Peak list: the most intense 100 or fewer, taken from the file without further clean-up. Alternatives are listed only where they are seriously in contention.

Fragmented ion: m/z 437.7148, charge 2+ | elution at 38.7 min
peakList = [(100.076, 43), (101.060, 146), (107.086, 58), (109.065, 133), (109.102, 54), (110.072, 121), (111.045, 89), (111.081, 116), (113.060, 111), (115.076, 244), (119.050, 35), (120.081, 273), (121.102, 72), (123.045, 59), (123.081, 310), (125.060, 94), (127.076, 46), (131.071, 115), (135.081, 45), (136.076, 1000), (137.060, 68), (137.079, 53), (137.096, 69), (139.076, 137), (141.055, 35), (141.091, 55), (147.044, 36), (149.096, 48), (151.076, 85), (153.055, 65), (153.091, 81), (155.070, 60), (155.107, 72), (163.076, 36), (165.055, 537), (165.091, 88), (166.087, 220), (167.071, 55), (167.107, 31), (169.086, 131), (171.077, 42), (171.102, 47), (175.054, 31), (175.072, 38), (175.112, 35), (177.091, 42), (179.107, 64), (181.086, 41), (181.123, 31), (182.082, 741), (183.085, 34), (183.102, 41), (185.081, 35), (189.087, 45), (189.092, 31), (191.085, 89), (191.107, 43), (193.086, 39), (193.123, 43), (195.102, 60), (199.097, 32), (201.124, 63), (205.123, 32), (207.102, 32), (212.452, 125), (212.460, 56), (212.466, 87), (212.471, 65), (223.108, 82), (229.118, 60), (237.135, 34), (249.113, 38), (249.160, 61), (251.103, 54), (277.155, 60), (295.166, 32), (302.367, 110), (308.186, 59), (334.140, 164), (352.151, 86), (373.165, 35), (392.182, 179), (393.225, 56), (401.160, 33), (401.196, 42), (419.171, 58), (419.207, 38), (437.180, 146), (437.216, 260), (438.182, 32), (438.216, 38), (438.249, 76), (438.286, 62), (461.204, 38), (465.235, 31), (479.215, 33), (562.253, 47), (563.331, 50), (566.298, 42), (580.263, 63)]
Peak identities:
- 182.082: y1
- 295.166: y2
- 189.087: b2
- 352.151: b3
- 465.235: b4
- 580.263: b5
- 277.155: y2-H2O
- 392.182: y3-H2O
- 171.077: b2-H2O
- 334.140: b3-H2O
- 562.253: b5-H2O
- 479.215: internal SYLD
- 136.076: Imm-Y
- 137.079: Imm-Y M+1
- 183.085: y1 M+1
Top hit: TSYLDLY (95%)
Formula: C41H59N7O14; Error: +3.5 ppm; Cleavages seen: 5 of 6; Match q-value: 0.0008; Peptide ends: one end was not made by the enzyme; Residues whose order the peaks leave open: T1-S2

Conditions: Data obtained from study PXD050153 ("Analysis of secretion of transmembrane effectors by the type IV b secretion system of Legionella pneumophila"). The material is from Legionella pneumophila. Protein digestion was performed with trypsin. Peptides were fragmented with HCD and the spectra were recorded on Q Exactive.